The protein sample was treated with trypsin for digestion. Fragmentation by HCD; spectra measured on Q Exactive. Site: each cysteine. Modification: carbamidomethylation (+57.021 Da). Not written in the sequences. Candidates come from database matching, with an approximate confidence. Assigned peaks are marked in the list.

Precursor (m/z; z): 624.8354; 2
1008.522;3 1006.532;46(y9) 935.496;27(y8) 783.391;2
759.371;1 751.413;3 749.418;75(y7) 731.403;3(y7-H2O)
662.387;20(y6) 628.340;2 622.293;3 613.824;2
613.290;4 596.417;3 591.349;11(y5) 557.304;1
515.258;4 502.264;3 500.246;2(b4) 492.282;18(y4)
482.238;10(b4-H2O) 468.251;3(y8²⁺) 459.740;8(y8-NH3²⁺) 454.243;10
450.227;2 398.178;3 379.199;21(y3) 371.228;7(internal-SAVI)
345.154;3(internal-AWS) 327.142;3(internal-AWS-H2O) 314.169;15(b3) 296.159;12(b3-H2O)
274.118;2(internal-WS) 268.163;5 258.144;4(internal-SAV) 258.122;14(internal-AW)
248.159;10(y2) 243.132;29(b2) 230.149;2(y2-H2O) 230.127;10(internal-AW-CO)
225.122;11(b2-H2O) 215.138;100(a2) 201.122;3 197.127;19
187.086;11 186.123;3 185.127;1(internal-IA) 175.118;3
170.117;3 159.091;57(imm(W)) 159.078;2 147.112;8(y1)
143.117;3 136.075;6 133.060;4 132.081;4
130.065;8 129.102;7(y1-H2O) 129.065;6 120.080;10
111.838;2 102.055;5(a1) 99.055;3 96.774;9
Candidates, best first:
  EIAWSAVIMTK (high)
Modifications: none | Formula: C57H93N13O16S | Calculated monoisotopic mass: 1247.6584 Da | Mass error: -1.7 ppm | Matched intensity: 78% | Neutral mass: 1247.656 Da | Peptide ends: one end was not made by the enzyme | Residues whose order the peaks leave open: E1-I2